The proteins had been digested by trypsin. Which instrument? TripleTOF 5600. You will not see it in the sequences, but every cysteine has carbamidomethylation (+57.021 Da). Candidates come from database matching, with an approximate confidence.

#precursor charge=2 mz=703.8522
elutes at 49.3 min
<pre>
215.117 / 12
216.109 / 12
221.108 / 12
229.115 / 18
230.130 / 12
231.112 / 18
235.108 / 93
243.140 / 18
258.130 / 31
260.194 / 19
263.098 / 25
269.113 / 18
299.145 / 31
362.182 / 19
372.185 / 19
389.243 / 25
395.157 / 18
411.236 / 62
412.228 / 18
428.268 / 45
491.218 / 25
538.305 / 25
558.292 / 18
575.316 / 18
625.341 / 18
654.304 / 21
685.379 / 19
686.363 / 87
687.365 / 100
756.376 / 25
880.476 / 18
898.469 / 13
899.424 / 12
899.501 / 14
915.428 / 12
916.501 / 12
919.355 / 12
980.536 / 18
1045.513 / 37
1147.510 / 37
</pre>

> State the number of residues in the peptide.
Residue count: 11.

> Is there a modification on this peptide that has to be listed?
No, none to report.

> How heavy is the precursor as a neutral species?
M = (m/z − 1.00728) × 2 = 1405.690 Da.

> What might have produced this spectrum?
DFVEQHYVELK [95%]

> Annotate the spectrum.
235.108 [a2], 260.194 [y2], 263.098 [b2], 389.243 [y3], 491.218 [b4], 898.469 [y7-H2O], 916.501 [y7], 1045.513 [y8], 1147.510 [b9]

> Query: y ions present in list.
y2, y3, y7 and y8.

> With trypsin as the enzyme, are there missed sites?
None were missed.

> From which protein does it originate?
NADH dehydrogenase [ubiquinone] 1 alpha subcomplex subunit 2 (LOC110534174, A0A060XNL3), residues 36 to 46; the same sequence is also encoded elsewhere (other genes: 2).